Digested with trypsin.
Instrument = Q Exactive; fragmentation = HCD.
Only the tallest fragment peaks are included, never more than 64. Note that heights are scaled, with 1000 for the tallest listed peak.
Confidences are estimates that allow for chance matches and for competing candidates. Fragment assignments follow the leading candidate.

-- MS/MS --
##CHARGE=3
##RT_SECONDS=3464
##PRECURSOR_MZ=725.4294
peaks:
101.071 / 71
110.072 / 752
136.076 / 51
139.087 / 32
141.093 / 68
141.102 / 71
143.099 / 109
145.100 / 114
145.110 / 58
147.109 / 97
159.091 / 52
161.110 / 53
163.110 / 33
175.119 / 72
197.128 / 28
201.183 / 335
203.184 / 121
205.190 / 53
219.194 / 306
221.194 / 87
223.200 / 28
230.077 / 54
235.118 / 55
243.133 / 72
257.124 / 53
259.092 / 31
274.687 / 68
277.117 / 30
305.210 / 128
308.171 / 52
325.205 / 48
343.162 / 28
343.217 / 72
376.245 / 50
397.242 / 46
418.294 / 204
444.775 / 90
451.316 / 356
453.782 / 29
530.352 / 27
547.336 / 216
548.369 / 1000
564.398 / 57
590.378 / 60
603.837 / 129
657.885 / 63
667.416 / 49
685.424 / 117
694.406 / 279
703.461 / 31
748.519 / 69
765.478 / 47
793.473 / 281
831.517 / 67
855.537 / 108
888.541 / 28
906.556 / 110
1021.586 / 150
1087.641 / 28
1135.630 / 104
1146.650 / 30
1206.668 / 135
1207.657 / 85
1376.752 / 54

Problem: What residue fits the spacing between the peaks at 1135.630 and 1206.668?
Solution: The spacing comes out at 71.038. That corresponds to alanine (A), residue mass 71.037.

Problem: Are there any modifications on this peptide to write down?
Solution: Yes, this peptide has an iTRAQ 8-plex tag on the N-terminus, deamidation on N6 and an iTRAQ 8-plex tag on K14.

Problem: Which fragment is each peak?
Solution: Imm-H (110.072) | internal N[+0.9840]N (230.077) | internal HP (235.118) | y2²⁺ (274.687) | internal EF (277.117) | whole tag (305.210) | internal GIH (308.171) | internal IN[+0.9840]N (343.162) | y3²⁺ (343.217) | b1 (418.294) | y1 (451.316) | b2 (547.336) | y2 (548.369) | y3-H2O (667.416) | y3 (685.424) | b3 (694.406) | a4 (765.478) | b4 (793.473) | y5 (855.537) | b5-H2O (888.541) | b5 (906.556) | b6 (1021.586) | precursor²⁺ (1087.641) | b7 (1135.630) | b8 (1206.668) | b10 (1376.752)

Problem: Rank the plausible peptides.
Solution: [+304.2054]-LEFVIN[+0.9840]NAIGIHPK[+304.2054] [95%]

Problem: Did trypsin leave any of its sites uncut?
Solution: No site was missed.

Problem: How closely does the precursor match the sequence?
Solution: Calculated m/z 725.4313 implies an error of -2.6 ppm.

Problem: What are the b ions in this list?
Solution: b1, b2, b3, b4, b5, b6, b7, b8 and b10.